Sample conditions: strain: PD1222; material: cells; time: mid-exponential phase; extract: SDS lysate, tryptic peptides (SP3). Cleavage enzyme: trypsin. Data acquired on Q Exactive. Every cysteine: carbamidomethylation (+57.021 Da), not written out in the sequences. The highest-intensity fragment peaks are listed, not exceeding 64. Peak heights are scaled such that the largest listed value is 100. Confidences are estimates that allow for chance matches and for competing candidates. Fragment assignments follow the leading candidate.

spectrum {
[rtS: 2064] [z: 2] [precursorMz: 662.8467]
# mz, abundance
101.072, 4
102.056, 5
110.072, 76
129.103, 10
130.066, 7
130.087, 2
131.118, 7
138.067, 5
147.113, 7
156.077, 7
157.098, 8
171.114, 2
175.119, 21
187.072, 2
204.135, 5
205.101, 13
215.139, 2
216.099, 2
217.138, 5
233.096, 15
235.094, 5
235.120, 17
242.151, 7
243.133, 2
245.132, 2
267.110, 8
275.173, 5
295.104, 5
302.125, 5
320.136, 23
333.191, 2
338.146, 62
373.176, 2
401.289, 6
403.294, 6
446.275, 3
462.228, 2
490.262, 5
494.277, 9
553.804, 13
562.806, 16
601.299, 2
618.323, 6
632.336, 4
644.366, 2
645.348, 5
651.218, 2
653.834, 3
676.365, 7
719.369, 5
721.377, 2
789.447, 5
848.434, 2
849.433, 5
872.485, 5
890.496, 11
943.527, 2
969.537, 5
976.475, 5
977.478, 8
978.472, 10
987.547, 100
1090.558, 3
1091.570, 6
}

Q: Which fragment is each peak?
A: y_1 +R = 175.119 | y_3 +SA = 333.191 | y_4 +L = 446.275 | y_6 +TE = 676.365 | y_7 +L = 789.447 | y_8 +T = 890.496 | y_9 +P = 987.547 | y_9++ = 494.277 | y_10++ +H = 562.806 | b_3 +AEH = 338.146 | y_8-H2O = 872.485 | y_9-H2O = 969.537 | y_10-H2O++ = 553.804 | y_11-H2O++ = 618.323 | b_3-H2O = 320.136 | internal-TL = 215.139 | internal-HP = 235.120 | internal-EL = 243.133 | internal-EH = 267.110 | Imm-E = 102.056 | Imm-H = 110.072

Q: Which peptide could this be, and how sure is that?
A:
1. AEHPTLTELSAR [secure]

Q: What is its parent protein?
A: Thiol:disulfide interchange protein DsbE homolog (ccmG, P52236), residues 82 to 93.

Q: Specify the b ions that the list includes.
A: b3.